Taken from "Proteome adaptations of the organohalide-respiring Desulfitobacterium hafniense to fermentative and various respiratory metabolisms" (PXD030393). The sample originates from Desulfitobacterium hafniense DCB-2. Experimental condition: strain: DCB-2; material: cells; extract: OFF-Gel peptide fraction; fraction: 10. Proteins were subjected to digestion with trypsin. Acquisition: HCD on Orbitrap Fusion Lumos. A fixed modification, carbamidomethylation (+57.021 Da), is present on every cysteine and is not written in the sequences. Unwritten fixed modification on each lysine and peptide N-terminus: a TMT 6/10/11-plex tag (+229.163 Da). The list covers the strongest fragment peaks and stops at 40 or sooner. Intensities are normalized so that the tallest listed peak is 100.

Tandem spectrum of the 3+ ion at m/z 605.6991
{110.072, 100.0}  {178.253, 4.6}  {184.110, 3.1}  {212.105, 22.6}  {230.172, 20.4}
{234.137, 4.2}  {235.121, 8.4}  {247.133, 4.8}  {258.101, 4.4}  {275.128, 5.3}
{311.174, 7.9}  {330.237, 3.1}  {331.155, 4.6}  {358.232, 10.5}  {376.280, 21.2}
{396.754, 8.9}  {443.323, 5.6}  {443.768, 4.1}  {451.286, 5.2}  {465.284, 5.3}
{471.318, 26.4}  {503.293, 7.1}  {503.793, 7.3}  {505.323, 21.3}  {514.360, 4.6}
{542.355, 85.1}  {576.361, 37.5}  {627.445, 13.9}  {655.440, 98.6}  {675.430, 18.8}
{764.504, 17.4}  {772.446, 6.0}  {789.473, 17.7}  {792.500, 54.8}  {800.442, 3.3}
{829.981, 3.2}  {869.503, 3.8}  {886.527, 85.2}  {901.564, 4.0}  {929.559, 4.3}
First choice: GAIAIHHPNVAEK - firm, 99%
Mods: only the fixed ones | Monoisotopic mass: 1814.0568 Da | Mass error: +10.2 ppm | Share of listed intensity explained: 96% | Backbone bonds with an ion: 11 of 12 | Protein match: Protease 1 (P15636) | Taxon: Achromobacter lyticus | Precursor neutral mass: 1814.075 Da | Residues the ladder does not order: G1-A2
Identified fragments:
{110.072, 100.0}(immonium H)  {178.253, 4.6}(unknown)  {184.110, 3.1}(internal PN-CO)  {212.105, 22.6}(internal PN)  {230.172, 20.4}(intact tag)
{234.137, 4.2}(unknown)  {235.121, 8.4}(internal HP)  {247.133, 4.8}(internal HH-CO)  {258.101, 4.4}(unknown)  {275.128, 5.3}(internal HH)
{311.174, 7.9}(internal PNV)  {330.237, 3.1}(a2)  {331.155, 4.6}(unknown)  {358.232, 10.5}(b2)  {376.280, 21.2}(y1)
{396.754, 8.9}(b6++)  {443.323, 5.6}(a3)  {443.768, 4.1}(y6++)  {451.286, 5.2}(unknown)  {465.284, 5.3}(b7++)
{471.318, 26.4}(b3)  {503.293, 7.1}(y7-H2O++)  {503.793, 7.3}(y7-H2O++ isotope)  {505.323, 21.3}(y2)  {514.360, 4.6}(a4)
{542.355, 85.1}(b4)  {576.361, 37.5}(y3)  {627.445, 13.9}(a5)  {655.440, 98.6}(b5)  {675.430, 18.8}(y4)
{764.504, 17.4}(a6)  {772.446, 6.0}(y5-NH3)  {789.473, 17.7}(y5)  {792.500, 54.8}(b6)  {800.442, 3.3}(unknown)
{829.981, 3.2}(unknown)  {869.503, 3.8}(y6-NH3)  {886.527, 85.2}(y6)  {901.564, 4.0}(a7)  {929.559, 4.3}(b7)